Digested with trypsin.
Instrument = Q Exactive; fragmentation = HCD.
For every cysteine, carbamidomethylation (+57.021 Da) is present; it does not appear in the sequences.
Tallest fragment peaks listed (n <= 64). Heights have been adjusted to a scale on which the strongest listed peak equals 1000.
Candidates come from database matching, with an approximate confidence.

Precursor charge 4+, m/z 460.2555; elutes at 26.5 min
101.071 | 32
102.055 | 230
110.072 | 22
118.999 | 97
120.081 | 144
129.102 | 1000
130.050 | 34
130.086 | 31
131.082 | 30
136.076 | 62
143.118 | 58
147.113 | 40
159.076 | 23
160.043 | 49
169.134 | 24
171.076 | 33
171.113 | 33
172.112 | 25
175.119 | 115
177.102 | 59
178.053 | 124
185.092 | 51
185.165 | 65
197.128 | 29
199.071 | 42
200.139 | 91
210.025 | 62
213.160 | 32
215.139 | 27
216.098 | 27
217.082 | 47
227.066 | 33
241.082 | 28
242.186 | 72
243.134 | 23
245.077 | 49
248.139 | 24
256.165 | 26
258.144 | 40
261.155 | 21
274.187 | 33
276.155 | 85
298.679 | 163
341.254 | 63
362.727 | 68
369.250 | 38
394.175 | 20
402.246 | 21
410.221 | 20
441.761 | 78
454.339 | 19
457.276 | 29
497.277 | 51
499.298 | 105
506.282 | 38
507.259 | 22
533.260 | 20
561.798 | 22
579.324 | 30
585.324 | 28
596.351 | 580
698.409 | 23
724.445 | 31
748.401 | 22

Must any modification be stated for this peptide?
The answer is no.

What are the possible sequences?
LKVIEDEESAKPPQVR (confident)

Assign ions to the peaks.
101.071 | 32 imm. Q
102.055 | 230 imm. E
110.072 | 22 unassigned
118.999 | 97 unassigned
120.081 | 144 unassigned
129.102 | 1000 unassigned
130.050 | 34 unassigned
130.086 | 31 unassigned
131.082 | 30 unassigned
136.076 | 62 unassigned
143.118 | 58 unassigned
147.113 | 40 unassigned
159.076 | 23 unassigned
160.043 | 49 unassigned
169.134 | 24 unassigned
171.076 | 33 unassigned
171.113 | 33 unassigned
172.112 | 25 unassigned
175.119 | 115 y1
177.102 | 59 unassigned
178.053 | 124 unassigned
185.092 | 51 unassigned
185.165 | 65 unassigned
197.128 | 29 unassigned
199.071 | 42 unassigned
200.139 | 91 unassigned
210.025 | 62 unassigned
213.160 | 32 unassigned
215.139 | 27 unassigned
216.098 | 27 unassigned
217.082 | 47 unassigned
227.066 | 33 unassigned
241.082 | 28 unassigned
242.186 | 72 b2
243.134 | 23 unassigned
245.077 | 49 unassigned
248.139 | 24 unassigned
256.165 | 26 unassigned
258.144 | 40 unassigned
261.155 | 21 unassigned
274.187 | 33 y2
276.155 | 85 unassigned
298.679 | 163 y5++
341.254 | 63 b3
362.727 | 68 y6++
369.250 | 38 unassigned
394.175 | 20 unassigned
402.246 | 21 y3
410.221 | 20 unassigned
441.761 | 78 y8++
454.339 | 19 b4
457.276 | 29 unassigned
497.277 | 51 y9-H2O++
499.298 | 105 y4
506.282 | 38 y9++
507.259 | 22 unassigned
533.260 | 20 unassigned
561.798 | 22 y10-H2O++
579.324 | 30 y5-NH3
585.324 | 28 unassigned
596.351 | 580 y5
698.409 | 23 b6
724.445 | 31 y6
748.401 | 22 unassigned

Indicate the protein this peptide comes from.
VWFD domain-containing protein (BOX15_Mlig008746g5, A0A267G4B8), residues 1189 to 1204; number of other genes with the same peptide: 2.